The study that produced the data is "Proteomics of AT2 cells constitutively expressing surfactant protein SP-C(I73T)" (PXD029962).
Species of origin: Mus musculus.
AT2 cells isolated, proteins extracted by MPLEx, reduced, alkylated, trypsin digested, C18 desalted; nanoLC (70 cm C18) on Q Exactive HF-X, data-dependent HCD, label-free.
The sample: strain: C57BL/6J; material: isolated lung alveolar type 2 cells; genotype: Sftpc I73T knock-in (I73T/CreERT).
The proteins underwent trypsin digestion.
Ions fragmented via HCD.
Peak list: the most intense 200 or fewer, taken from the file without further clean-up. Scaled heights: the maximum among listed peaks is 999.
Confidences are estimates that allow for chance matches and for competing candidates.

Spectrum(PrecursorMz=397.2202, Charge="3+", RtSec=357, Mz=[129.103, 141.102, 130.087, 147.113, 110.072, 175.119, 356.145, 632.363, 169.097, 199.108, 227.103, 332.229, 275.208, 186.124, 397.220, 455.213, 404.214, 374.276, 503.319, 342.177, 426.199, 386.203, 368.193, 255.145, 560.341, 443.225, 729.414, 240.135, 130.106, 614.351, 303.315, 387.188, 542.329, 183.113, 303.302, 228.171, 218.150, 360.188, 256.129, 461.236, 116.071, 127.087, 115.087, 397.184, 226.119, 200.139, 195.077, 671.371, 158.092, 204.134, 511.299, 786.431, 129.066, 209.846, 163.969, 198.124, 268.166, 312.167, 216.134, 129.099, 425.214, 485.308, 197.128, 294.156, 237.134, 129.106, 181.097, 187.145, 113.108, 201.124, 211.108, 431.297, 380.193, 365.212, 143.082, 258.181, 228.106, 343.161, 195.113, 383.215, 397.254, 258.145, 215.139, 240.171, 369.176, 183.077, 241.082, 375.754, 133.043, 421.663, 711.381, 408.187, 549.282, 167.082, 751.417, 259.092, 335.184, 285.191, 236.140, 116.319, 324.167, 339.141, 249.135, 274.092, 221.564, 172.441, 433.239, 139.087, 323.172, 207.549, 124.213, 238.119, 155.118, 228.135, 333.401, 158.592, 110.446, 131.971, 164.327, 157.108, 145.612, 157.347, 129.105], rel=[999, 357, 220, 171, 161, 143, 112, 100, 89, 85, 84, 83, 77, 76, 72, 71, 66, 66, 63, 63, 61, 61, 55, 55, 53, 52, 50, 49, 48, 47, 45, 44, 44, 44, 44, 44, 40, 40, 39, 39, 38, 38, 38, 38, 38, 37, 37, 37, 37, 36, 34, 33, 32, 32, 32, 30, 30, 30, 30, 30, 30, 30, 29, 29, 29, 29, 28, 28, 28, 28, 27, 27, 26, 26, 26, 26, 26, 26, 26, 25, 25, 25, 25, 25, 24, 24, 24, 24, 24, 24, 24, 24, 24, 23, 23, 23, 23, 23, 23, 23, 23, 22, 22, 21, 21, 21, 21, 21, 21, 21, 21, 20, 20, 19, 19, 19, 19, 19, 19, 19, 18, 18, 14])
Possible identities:
1. [+57.0215]-KSSTPEEVKK, possible, 45%
2. K[+57.0215]SSTPEEVKK, unlikely, 30%
Too few site-determining ions to place the modification firmly.
Assignments (first sequence):
- 147.113: y1
- 275.208: y2
- 374.276: y3
- 503.319: y4
- 632.363: y5
- 729.414: y6
- 365.212: y6^2
- 186.124: b1
- 360.188: b3
- 461.236: b4
- 129.103: y1-18
- 130.087: y1-17
- 258.181: y2-17
- 485.308: y4-18
- 614.351: y5-18
- 255.145: b2-18
- 256.129: b2-17
- 342.177: b3-18
- 343.161: b3-17
- 443.225: b4-18
- 433.239: a4
- 397.220: prec^3
- 356.145: internal PEE
- 455.213: internal PEEV